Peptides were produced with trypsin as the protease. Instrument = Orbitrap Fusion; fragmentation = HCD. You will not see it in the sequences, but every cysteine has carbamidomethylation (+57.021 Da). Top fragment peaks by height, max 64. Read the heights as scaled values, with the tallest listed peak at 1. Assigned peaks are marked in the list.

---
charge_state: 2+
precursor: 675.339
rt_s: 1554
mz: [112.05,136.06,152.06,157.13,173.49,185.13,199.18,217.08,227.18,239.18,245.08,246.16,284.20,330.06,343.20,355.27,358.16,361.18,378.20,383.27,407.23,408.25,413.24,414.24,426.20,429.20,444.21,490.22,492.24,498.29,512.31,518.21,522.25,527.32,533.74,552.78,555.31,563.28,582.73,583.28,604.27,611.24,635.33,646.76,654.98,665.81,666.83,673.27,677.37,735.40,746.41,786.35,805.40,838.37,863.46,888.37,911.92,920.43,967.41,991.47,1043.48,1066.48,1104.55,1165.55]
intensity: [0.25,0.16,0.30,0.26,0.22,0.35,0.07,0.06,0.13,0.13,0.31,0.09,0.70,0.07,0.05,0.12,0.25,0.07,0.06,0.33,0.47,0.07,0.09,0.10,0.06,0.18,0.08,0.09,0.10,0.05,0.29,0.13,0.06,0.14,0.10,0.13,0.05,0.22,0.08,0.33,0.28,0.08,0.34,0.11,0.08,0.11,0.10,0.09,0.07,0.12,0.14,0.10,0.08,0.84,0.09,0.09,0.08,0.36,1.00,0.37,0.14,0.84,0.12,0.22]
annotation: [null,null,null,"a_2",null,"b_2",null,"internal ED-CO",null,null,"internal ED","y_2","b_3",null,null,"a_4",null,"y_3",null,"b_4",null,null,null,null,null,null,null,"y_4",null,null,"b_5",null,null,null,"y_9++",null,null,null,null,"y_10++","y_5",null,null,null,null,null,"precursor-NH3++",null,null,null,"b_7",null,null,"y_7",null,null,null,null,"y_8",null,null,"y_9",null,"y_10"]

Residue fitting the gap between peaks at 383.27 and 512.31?
The distance between the peaks is 129.04, which fits the residue mass of glutamate (E), 129.04.

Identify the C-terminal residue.
Arginine, R.

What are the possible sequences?
1. ALVVEYANEDAR [very strong]

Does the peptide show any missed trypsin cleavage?
Missed cleavages: none.

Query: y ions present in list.
y2, y3, y4, y5, y7, y8, y9 and y10.

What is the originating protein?
Laminin subunit alpha-5 (LAMA5, O15230), residues 1110 to 1121.